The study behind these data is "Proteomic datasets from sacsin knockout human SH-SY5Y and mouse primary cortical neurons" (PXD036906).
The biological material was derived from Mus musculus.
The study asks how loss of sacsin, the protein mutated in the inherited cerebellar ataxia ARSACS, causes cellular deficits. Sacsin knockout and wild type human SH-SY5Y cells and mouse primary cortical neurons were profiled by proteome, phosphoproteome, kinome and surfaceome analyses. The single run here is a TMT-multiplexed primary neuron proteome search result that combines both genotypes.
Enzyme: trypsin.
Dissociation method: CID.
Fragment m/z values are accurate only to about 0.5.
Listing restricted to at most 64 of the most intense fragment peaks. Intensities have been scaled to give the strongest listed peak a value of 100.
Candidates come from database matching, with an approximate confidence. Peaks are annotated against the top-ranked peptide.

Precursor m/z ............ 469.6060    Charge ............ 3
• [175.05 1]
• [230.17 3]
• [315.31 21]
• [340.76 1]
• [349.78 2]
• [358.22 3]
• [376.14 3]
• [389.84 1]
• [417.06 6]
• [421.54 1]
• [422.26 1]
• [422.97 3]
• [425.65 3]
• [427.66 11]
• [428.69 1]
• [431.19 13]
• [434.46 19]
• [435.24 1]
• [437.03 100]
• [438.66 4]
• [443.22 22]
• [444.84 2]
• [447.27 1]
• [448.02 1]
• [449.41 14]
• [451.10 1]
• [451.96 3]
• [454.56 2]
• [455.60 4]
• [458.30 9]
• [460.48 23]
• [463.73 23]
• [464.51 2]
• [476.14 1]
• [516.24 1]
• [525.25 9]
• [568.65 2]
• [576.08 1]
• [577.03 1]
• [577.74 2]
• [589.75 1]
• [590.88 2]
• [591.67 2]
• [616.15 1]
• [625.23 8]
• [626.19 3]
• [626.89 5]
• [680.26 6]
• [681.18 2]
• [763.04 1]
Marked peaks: 315.31 -> y3^2, 376.14 -> y1, 427.66 -> y5-H3PO4^2, 437.03 -> precursor-H3PO4^3, 463.73 -> precursor-H2O^3, 525.25 -> y6^2, 680.26 -> b4-H3PO4, 681.18 -> b4-H3PO4 13C
Interpretation: (+229.16)-QPRS(+79.97)PRK(+229.16)
Match probability: 99%
Other contenders: none
Molecular formula: C52[13C]8H106N17[15N]2O17P
Monoisotopic mass: 1405.7961 Da
Mass error: +0.1 ppm
Matched intensity: 49%
Cleavages seen: 3 of 6
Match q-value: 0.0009
Protein match: Syntaxin-binding protein 5-like (Stxbp5l, Q5DQR4)
Neutral mass: 1405.796 Da
Order not fixed by the main ion series: P2-S4, P5-R6